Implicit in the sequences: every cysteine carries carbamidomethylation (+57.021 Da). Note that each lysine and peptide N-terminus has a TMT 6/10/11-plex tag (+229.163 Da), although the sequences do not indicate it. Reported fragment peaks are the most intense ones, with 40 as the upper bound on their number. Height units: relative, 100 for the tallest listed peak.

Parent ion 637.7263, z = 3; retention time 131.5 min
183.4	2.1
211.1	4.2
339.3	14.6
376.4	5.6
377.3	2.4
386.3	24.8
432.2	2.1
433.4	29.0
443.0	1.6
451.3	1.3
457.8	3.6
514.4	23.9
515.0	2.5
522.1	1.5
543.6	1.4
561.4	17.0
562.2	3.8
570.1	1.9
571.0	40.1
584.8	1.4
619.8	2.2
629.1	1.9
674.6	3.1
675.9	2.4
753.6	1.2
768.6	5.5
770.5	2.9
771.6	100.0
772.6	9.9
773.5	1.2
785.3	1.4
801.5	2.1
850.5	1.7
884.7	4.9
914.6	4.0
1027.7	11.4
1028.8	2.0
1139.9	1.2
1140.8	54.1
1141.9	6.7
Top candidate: AGETVNLLIPIQGK, high, 99%
Calculated monoisotopic mass: 1910.1606 Da
Explained intensity: 86%
Bonds covered: 8 of 13
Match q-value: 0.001
Protein match: Myosin-binding protein H-like (Mybphl, Q5FW53)
Position in protein: 68-81
Protein's organism: Mus musculus
Observed mass: 1910.157 Da
Order not fixed by the main ion series: A1-N6
Annotation:
376.4: y1
386.3: y5^2
433.4: y2
457.8: b7^2
514.4: b8^2
561.4: y3
562.2: y3 M+1
571.0: b9^2
674.6: y4
675.9: b11^2
771.6: y5
772.6: y5 M+1
801.5: b6
884.7: y6
914.6: b7
1027.7: b8
1028.8: b8 M+1
1140.8: b9
1141.9: b9 M+1

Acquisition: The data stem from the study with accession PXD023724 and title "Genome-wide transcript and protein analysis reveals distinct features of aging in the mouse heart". Sample: Mus musculus. Sample details: strain: Diversity Outbred; material: heart; mixed in run: 10 mice of ages 6, 12 and 18 months, both sexes. Digestion enzyme: trypsin. Acquisition: CID on Orbitrap Fusion. Fragment masses are of low resolution, good to about 0.5 m/z.